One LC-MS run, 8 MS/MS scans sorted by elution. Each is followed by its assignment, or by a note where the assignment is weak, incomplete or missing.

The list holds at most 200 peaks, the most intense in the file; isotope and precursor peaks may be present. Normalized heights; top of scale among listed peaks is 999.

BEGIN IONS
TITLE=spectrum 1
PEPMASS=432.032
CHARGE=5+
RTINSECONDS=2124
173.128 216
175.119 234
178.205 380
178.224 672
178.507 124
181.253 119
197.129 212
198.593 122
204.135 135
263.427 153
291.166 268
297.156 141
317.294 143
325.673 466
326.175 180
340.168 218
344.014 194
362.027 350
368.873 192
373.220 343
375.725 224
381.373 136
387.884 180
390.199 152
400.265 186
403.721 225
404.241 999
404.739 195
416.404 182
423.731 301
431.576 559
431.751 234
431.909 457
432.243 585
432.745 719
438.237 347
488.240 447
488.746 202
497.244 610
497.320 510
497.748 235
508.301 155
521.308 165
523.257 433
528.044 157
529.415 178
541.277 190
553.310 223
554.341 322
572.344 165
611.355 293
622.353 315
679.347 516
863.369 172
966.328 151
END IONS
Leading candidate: AERPSHTVDISSHK[GG]PPKR (confidence 0.90)
Elemental formula: C91H150N32O29
Matched intensity: 21%
Peak identities:
175.12  y1+
400.27  y3+
497.32  y4+
541.28  b5+
390.20  b7++
497.24  b9++
340.17  b3-NH3+
523.26  b5-H2O+
488.24  b9-H2O++
488.75  b9-H2O++ iso1
497.75  b9++ iso1

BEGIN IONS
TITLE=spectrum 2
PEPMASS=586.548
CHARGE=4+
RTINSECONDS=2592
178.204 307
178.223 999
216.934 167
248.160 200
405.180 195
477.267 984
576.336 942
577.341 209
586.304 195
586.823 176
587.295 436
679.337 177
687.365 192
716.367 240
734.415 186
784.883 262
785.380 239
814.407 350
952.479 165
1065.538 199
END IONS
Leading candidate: APDGYIVK[GG]SQHSGNAQVTQTK (confidence 0.90)
Elemental formula: C99H159N31O35
Matched intensity: 53%
Peak identities:
248.16  y2+
477.27  y4+
576.34  y5+
814.41  y14++
687.37  y18+++
716.37  b7+
784.88  b14++
577.34  y5+ iso1
785.38  b14++ iso1

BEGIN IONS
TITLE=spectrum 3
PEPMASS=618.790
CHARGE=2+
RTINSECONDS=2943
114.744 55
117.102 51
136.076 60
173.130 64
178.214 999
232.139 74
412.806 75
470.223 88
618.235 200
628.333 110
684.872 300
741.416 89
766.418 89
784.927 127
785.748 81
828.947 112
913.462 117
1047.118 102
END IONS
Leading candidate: YC[Carbamidomethyl]FVDK[GG]YK (confidence 0.70); YC[Carbamidomethyl]FVDKYK[GG] (confidence 0.15)
These differ only in where the modification sits.
Peak identities (top candidate):
766.42  y5+
913.46  y6+
136.08  imm Y

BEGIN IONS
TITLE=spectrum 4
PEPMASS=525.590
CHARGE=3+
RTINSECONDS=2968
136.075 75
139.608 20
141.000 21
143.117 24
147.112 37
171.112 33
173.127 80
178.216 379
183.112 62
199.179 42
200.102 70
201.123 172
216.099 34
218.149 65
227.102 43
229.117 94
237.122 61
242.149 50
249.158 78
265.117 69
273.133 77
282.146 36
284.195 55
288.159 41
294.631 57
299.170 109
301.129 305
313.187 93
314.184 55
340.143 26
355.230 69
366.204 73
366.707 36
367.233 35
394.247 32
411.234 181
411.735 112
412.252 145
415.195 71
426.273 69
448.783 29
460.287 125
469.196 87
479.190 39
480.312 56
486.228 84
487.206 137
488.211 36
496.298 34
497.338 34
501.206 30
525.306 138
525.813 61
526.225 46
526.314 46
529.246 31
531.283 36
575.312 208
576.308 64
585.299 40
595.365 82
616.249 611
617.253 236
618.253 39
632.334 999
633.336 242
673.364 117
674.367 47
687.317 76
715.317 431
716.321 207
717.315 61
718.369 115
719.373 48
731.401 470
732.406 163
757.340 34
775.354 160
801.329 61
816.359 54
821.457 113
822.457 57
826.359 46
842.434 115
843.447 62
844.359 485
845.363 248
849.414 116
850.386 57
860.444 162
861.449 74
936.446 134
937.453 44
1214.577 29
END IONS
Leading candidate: HYWEVEVGDK[GG]AK (confidence 0.98)
Elemental formula: C71H103N19O22
Matched intensity: 61%
Peak identities:
147.11  y1+
218.15  y2+
460.29  y3+
575.31  y4+
288.16  y4++
632.33  y5+
731.40  y6+
366.20  y6++
860.44  y7+
301.13  b2+
487.21  b3+
616.25  b4+
715.32  b5+
844.36  b6+
201.12  y2-NH3+
842.43  y7-H2O+
469.20  b3-H2O+
273.13  a2+
687.32  a5+
816.36  a6+
229.12  internal EV
314.18  internal K[GG]A
415.20  internal WEV
479.19  internal YWE
486.23  internal GDK[GG]A
136.08  imm Y
366.71  y6++ iso1
488.21  b3+ iso1
617.25  b4+ iso1
618.25  b4+ iso2
633.34  y5+ iso1
716.32  b5+ iso1
732.41  y6+ iso1
845.36  b6+ iso1
861.45  y7+ iso1

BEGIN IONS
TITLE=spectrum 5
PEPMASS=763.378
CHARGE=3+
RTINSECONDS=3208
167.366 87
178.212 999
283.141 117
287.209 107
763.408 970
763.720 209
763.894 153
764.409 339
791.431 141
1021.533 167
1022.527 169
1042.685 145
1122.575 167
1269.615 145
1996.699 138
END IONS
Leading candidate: ATQFTGATGAIM[Oxidation]TTETTK[GG]TAR (confidence 0.60)
Peak identities:
791.43  y6+
1021.53  y8+
1122.58  y9+
1269.62  y10+
283.14  b3-H2O+

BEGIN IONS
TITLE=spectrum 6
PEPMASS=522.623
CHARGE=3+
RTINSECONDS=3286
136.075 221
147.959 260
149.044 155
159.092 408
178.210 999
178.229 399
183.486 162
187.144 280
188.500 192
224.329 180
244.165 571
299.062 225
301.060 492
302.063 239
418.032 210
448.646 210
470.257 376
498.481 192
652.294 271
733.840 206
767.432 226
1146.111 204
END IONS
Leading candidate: ITIK[GG]NDPSLPEPK (confidence 0.90)
Elemental formula: C69H116N18O23
Matched intensity: 22%
Peak identities:
244.17  y2+
470.26  y4+
767.43  y7+
187.14  a2+

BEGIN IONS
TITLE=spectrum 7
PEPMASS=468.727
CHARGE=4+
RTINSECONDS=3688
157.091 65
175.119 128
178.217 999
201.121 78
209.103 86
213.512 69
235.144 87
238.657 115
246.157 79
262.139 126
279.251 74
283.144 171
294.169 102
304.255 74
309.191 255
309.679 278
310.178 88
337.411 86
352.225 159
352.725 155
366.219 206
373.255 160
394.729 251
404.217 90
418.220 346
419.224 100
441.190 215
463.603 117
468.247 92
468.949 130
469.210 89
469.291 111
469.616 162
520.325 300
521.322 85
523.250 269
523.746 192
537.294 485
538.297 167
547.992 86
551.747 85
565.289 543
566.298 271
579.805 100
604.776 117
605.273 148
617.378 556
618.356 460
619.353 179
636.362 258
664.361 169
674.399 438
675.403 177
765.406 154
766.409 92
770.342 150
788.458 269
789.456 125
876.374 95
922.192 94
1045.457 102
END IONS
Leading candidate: RGFGFVYFQNHDAADK (confidence 0.90)
Elemental formula: C86H118N24O24
Matched intensity: 28%
Peak identities:
262.14  y2+
404.22  y4+
770.34  y7+
1045.46  y9+
604.78  y10++
418.22  b4+
565.29  b5+
283.14  b5++
664.36  b6+
441.19  y8-NH3++
537.29  a5+
636.36  a6+
419.22  b4+ iso1
538.30  a5+ iso1
605.27  y10++ iso1

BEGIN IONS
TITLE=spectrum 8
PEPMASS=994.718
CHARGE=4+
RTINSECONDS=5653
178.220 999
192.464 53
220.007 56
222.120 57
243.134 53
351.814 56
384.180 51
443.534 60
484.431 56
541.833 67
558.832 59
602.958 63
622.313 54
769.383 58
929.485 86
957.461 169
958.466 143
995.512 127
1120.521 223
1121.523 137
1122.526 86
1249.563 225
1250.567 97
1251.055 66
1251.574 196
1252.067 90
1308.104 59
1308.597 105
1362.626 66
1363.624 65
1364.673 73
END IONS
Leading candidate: DSSVGK[GG]MIGQATAADQEKNPEGDGLLEYSTFNFWR (confidence 0.45); DSSVGKMIGQATAADQEK[GG]NPEGDGLLEYSTFNFWR (confidence 0.15)
These differ only in where the modification sits.
Peak identities (top candidate):
622.31  y4+
769.38  y5+
957.46  y7+
1120.52  y8+
1249.56  y9+
1362.63  y10+
1308.60  y22++
958.47  y7+ iso1
1121.52  y8+ iso1
1122.53  y8+ iso2
1250.57  y9+ iso1
1363.62  y10+ iso1

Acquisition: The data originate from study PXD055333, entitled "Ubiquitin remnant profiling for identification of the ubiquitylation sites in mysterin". Organism: Homo sapiens. Sample conditions: strain: HEK293T; material: cells; genotype: mysterin ATPase mutant (K2426A/K2775A) overexpression; extract: K-ε-GG ubiquitin remnant peptide enrichment. Protease: trypsin. Which instrument and fragmentation? Orbitrap Fusion Lumos and HCD.